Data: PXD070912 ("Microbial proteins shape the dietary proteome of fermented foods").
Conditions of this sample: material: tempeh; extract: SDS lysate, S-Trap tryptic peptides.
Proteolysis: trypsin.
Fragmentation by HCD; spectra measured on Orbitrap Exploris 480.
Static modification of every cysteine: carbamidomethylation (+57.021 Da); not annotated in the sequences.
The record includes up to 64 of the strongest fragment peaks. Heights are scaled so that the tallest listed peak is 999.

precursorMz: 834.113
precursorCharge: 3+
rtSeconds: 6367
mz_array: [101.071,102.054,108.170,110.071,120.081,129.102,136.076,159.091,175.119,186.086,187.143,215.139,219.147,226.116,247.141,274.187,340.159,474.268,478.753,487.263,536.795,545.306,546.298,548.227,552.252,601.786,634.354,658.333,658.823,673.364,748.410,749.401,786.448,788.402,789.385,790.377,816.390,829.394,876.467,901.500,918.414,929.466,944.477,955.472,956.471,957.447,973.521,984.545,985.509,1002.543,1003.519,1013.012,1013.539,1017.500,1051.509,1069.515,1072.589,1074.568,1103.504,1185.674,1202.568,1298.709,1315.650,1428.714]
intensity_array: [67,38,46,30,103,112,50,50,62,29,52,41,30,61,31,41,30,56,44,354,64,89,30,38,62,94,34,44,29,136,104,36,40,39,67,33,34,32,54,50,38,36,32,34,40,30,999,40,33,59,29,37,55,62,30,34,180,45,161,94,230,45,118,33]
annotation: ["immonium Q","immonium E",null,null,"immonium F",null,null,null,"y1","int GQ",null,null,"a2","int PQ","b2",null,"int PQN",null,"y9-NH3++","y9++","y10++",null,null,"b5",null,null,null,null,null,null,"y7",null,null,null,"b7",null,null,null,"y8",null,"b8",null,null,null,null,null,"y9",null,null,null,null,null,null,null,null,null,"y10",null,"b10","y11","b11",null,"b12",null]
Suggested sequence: VFDGELQEGQVLIVPQNFAVAAR
Assignment confidence: firm, 99%
Modified residues: none | Molecular formula: C113H178N30O34 | Calculated mass: 2499.3122 Da | Intensity explained: 61% | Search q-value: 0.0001 | Precursor neutral mass: 2499.317 Da | Order taken from the database: V1-F2, D3-E5, L6-Q7, G9-Q10, N17-A22